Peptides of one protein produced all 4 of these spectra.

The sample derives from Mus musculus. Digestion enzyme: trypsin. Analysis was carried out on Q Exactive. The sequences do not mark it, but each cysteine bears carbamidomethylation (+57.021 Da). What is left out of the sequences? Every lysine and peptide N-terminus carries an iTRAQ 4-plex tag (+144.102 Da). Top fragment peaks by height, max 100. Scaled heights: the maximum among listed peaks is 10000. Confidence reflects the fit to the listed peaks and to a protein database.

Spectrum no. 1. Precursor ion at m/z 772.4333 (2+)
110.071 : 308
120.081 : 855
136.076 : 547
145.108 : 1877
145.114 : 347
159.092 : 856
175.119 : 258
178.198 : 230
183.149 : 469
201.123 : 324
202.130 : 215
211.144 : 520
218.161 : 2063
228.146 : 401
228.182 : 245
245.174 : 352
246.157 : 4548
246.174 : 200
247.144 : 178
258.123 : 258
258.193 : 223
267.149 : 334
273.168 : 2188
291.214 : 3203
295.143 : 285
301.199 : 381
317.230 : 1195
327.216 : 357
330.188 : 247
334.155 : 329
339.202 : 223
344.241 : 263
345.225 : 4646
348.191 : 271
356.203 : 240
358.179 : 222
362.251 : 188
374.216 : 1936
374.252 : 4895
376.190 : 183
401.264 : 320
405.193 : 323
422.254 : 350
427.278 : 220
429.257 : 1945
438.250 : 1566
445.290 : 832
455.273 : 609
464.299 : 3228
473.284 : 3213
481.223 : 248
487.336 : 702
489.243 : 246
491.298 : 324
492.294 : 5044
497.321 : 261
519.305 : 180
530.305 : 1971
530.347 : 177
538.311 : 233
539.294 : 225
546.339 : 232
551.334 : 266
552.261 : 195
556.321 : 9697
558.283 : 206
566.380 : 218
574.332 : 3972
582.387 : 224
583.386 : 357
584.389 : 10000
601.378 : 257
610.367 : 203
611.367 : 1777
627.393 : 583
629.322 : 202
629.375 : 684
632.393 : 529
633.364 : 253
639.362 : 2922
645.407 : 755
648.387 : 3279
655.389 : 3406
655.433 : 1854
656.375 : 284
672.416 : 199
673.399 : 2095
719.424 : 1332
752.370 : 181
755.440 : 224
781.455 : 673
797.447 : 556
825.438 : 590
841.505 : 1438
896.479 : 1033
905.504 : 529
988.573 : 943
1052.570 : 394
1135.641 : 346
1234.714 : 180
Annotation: immonium F = 120.081 | intact tag = 145.108 | immonium W = 159.092 | a1 = 218.161 | b1 = 246.157 | y1 = 291.214 | a2 = 317.230 | b2-H2O = 327.216 | b2 = 345.225 | int. PIM(ox) = 358.179 | y2-CH4SO = 374.252 | int. FWA = 405.193 | y2 = 438.250 | a3 = 464.299 | int. FFW = 481.223 | y3-CH4SO = 487.336 | b3 = 492.294 | y3 = 551.334 | int. FFWA = 552.261 | y4-CH4SO = 584.389 | a4 = 611.367 | b4 = 639.362 | y4 = 648.387 | y5 = 719.424 | a5 = 797.447 | b5 = 825.438 | y6-CH4SO = 841.505 | b6 = 896.479 | y6 = 905.504 | y7-CH4SO = 988.573 | y7 = 1052.570 | y8-CH4SO = 1135.641 | y9-CH4SO = 1234.714
Peptide call: TVFFWAPIM(ox)K, confident, 99%

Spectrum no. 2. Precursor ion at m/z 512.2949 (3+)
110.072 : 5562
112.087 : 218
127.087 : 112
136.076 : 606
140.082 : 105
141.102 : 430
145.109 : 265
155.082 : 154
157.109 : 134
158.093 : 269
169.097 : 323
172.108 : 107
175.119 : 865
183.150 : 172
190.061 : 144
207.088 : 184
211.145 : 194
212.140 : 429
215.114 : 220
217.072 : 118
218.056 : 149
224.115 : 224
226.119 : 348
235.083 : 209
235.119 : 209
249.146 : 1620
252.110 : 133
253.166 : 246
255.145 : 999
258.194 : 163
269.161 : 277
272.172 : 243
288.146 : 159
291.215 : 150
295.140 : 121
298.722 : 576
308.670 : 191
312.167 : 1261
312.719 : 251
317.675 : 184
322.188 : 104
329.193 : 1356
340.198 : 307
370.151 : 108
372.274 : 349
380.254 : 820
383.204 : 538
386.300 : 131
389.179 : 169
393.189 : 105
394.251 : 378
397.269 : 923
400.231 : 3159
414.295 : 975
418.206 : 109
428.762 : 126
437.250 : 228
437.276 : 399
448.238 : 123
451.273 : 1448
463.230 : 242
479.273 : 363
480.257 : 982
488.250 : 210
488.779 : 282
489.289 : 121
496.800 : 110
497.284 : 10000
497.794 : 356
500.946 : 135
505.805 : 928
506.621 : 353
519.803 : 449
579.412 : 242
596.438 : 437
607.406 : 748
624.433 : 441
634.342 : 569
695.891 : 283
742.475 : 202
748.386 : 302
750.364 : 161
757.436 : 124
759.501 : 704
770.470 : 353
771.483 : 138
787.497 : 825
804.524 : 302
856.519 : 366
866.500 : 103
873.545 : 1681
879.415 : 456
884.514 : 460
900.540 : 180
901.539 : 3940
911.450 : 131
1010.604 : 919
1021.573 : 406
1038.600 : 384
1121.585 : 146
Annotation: immonium H = 110.072 | immonium R-NH3 = 112.087 | int. GP-CO = 127.087 | immonium Y = 136.076 | int. PA-CO = 141.102 | intact tag = 145.109 | int. GP = 155.082 | y1-H2O = 157.109 | y1-NH3 = 158.093 | int. PA = 169.097 | y1 = 175.119 | int. PL-CO = 183.150 | int. PL = 211.145 | int. NH-CO = 224.115 | int. PAG = 226.119 | int. HP = 235.119 | y5 2+ = 249.146 | int. NH = 252.110 | y2-NH3 = 255.145 | b1 = 258.194 | y2 = 272.172 | y3-NH3 = 312.167 | b4 2+ = 312.719 | y6 2+ = 317.675 | y3 = 329.193 | y4-NH3 = 383.204 | a2 = 386.300 | b5 2+ = 394.251 | b2-NH3 = 397.269 | y4 = 400.231 | b2 = 414.295 | b6 2+ = 451.273 | y5-NH3 = 480.257 | int. PLYN = 488.250 | y5 = 497.284 | prec-NH3 3+ = 506.621 | b7 2+ = 519.803 | a4 = 596.438 | b4-NH3 = 607.406 | b4 = 624.433 | y6 = 634.342 | y7 = 748.386 | a5 = 759.501 | b5-NH3 = 770.470 | b5 = 787.497 | a6 = 873.545 | b6-NH3 = 884.514 | b6 = 901.539 | y8 = 911.450 | a7 = 1010.604 | b7-NH3 = 1021.573 | b7 = 1038.600 | y10 = 1121.585
Peptide call: LRPLYNHPAGPR, confident, 99%

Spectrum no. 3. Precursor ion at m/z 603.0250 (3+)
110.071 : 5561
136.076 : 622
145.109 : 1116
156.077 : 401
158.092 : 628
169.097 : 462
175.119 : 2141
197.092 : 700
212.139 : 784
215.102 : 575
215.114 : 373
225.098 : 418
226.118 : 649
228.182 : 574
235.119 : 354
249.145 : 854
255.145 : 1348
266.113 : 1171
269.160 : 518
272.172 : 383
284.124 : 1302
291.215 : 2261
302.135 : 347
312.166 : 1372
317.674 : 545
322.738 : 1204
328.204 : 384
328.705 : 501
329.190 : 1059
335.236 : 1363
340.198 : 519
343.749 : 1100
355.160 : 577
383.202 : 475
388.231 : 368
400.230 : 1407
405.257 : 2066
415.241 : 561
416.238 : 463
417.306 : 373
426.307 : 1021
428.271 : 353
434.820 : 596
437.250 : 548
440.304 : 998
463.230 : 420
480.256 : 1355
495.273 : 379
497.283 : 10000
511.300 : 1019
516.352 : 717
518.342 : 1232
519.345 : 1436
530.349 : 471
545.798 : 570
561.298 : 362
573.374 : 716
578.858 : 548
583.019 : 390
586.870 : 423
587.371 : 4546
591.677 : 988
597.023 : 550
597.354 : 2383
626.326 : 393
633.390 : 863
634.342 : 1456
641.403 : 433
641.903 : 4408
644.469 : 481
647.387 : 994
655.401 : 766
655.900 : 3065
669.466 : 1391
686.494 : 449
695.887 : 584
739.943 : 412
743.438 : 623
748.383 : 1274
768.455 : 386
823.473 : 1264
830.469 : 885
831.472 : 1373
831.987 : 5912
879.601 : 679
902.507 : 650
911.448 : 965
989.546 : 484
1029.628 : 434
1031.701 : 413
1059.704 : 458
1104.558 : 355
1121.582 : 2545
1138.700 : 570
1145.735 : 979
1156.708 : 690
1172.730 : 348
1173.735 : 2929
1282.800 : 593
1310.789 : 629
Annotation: immonium H = 110.071 | immonium Y = 136.076 | intact tag = 145.109 | y1-NH3 = 158.092 | int. PA = 169.097 | y1 = 175.119 | int. PAG = 226.118 | int. HP = 235.119 | y5 2+ = 249.145 | y2-NH3 = 255.145 | y2 = 272.172 | y3-NH3 = 312.166 | y6 2+ = 317.674 | y3 = 329.190 | b3-NH3 2+ = 335.236 | b3 2+ = 343.749 | y4-NH3 = 383.202 | y4 = 400.230 | b1 = 417.306 | b5-NH3 2+ = 440.304 | y5-NH3 = 480.256 | y5 = 497.283 | b6 2+ = 530.349 | y10 2+ = 561.298 | b7-NH3 2+ = 578.858 | b7 2+ = 587.371 | prec-H2O 3+ = 597.023 | prec-NH3 3+ = 597.354 | y6 = 634.342 | b8-NH3 2+ = 647.387 | b8 2+ = 655.900 | b3-NH3 = 669.466 | b3 = 686.494 | y12 2+ = 695.887 | b10 2+ = 739.943 | y7 = 748.383 | b11 2+ = 768.455 | b5-NH3 = 879.601 | y8 = 911.448 | y10-NH3 = 1104.558 | y10 = 1121.582 | a7 = 1145.735 | b7-NH3 = 1156.708 | b7 = 1173.735 | a8 = 1282.800 | b8 = 1310.789
Peptide call: KLRPLYNHPAGPR, confident, 99%

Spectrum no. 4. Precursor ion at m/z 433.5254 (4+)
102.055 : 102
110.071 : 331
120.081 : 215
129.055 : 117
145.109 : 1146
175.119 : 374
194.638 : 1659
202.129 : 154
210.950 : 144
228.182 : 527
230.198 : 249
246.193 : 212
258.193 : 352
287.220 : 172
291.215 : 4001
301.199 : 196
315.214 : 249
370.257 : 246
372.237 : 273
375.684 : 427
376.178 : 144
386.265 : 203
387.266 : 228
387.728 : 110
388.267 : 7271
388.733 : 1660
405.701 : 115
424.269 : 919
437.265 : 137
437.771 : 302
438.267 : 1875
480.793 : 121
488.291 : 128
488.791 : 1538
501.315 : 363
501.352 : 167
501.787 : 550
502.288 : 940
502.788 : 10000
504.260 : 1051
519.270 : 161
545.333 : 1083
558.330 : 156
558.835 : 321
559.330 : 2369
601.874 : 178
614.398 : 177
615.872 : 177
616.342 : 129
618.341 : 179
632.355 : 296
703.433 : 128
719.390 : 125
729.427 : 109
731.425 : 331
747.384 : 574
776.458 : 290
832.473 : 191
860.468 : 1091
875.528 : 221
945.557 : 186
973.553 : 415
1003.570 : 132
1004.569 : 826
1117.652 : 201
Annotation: immonium E = 102.055 | intact tag = 145.109 | y2 2+ = 194.638 | a1 = 230.198 | b1 = 258.193 | y1 = 291.215 | y2-H2O = 370.257 | y2 = 388.267 | b4 2+ = 388.733 | b5 2+ = 438.267 | int. KVE = 501.315 | y3 = 501.352 | b6 2+ = 502.788 | b3 = 504.260 | int. MDK = 519.270 | b7 2+ = 559.330 | int. KVEL = 614.398 | b8 2+ = 615.872 | int. DKVE = 616.342 | int. MDKV = 618.341 | b4 = 776.458 | b5 = 875.528 | b6 = 1004.569 | b7 = 1117.652
Peptide call: LMDKVELLLPK, confident, 99%

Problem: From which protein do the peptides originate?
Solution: Mitochondrial pyruvate carrier 2 (Mpc2, Q9D023).

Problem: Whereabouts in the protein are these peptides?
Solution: LMDKVELLLPK (16-26), KLRPLYNHPAGPR (27-39), LRPLYNHPAGPR (28-39), TVFFWAPIMK (40-49).

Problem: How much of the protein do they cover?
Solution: 27% of the sequence (34 out of 127 residues).